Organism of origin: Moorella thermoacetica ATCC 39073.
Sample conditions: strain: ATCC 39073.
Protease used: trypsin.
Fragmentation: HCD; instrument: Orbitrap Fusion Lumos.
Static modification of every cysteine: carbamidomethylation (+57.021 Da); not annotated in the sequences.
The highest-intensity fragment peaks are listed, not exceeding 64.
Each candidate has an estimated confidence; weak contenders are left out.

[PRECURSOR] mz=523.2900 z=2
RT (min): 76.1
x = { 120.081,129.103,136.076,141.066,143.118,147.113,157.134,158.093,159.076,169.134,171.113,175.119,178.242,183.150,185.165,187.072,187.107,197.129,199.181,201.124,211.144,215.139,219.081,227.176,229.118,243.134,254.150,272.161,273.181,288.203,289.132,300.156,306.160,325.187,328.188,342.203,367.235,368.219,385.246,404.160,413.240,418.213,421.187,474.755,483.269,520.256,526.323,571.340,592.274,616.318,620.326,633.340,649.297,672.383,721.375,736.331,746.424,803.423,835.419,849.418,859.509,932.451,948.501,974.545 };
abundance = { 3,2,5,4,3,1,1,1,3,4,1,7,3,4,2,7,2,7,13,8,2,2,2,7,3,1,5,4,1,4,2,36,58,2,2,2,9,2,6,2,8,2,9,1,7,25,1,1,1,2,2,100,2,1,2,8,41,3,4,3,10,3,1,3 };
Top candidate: ADLILVDMR [0.99]
PTMs: none | Formula: C45H80N12O14S | Matched intensity: 76% | Bond coverage: 7 of 8 | Precursor neutral mass: 1044.565 Da | Order taken from the database: A1-D2
Peak labels: 158.093 = y1-NH3; 159.076 = a2; 175.119 = y1; 187.072 = b2; 199.181 = int. LI-CO; 201.124 = int. DL-CO; 227.176 = int. LI; 229.118 = int. DL; 272.161 = a3; 289.132 = y2-NH3; 300.156 = b3; 306.160 = y2; 328.188 = int. LVD; 342.203 = int. DLI; 385.246 = a4; 404.160 = y3-NH3; 413.240 = b4; 421.187 = y3; 520.256 = y4; 526.323 = b5; 616.318 = y5-NH3; 633.340 = y5; 746.424 = y6; 859.509 = y7